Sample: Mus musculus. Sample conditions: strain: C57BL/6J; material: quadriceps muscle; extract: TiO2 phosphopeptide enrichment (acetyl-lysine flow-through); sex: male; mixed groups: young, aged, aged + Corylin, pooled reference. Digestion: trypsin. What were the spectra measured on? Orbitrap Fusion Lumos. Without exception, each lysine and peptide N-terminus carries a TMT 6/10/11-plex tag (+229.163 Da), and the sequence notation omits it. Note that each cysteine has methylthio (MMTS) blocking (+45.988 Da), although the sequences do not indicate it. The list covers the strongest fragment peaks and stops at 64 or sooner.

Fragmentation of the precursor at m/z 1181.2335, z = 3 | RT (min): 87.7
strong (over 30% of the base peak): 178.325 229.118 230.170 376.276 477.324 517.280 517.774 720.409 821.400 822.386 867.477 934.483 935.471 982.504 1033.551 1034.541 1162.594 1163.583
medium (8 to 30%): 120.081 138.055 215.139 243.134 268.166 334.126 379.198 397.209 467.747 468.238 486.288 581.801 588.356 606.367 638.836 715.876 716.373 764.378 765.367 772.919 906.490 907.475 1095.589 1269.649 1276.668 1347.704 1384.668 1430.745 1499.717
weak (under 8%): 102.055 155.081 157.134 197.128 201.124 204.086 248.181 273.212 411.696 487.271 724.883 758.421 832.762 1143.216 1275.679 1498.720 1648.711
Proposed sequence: AGQ[Deamidated]YDGLVELATICALCNDSSLDFNETK
Certainty: 0.65
Precursor neutral mass: 3540.679 Da
Fragment matches: Imm-E = 102.055 | Imm-F = 120.081 | internal-TI-18 = 197.128 | internal-SL = 201.124 | internal-TI = 215.139 | internal-VE = 229.118 | tag ion = 230.170 | internal-EL = 243.134 | a1 = 273.212 | internal-ICA = 334.126 | y1 = 376.276 | y2 = 477.324 | b3 = 487.271 | y3-18 = 588.356 | y3 = 606.367 | y4 = 720.409 | b5 = 765.367 | b6 = 822.386 | y5 = 867.477 | a7 = 907.475 | b7 = 935.471 | y6 = 982.504 | b8 = 1034.541 | y7 = 1095.589 | b9 = 1163.583 | y9 = 1269.649 | b10 = 1276.668 | b11 = 1347.704 | y10 = 1384.668 | b12-18 = 1430.745 | y11 = 1498.720 | y11 iso1 = 1499.717